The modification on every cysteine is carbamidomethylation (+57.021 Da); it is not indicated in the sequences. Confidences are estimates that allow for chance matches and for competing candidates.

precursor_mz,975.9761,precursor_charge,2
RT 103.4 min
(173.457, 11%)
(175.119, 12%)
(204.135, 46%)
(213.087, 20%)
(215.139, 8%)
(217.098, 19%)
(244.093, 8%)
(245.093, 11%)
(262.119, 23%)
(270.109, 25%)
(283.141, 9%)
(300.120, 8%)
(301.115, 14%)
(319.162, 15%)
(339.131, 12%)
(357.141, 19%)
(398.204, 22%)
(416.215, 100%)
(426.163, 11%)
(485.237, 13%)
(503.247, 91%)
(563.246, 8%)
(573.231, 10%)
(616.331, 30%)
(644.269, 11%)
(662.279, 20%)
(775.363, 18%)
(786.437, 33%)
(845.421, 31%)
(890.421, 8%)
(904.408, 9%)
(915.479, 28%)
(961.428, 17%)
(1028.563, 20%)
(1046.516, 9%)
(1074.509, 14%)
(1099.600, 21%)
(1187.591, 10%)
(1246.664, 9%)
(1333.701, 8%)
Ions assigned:
mz,ion
204.135,y2
319.162,y3
416.215,y4
503.247,y5
616.331,y6
786.437,y8
915.479,y9
1028.563,y10
1099.600,y11
1246.664,y12
1333.701,y13
845.421,y17²⁺
262.119,b2
398.204,y4-H2O
485.237,y5-H2O
245.093,b2-NH3
213.087,int(PN(+0.98))
270.109,int(PN(+0.98)G)
300.120,int(SPD)
357.141,int(PN(+0.98)GS)
Hits: {"FNPN(+0.98)GSSFAIEGIISPDGK": "good"}
Mods: deamidation on N4
Formula: C87H131N21O30
Monoisotopic mass: 1949.9371 Da
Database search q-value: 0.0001
Protein: Phosphoribosylformylglycinamidine synthase (purL, D5RA32)
Residues: 1195-1213
Observed mass: 1949.938 Da

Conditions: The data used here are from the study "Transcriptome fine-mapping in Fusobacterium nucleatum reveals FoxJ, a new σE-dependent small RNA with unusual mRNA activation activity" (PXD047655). The analysed material came from Fusobacterium nucleatum subsp. nucleatum ATCC 23726. Sample details: strain: ATCC 23726; material: cells; genome: NZ_CP028109.1. The proteins were cleaved with trypsin. Instrument = Orbitrap Fusion; fragmentation = HCD.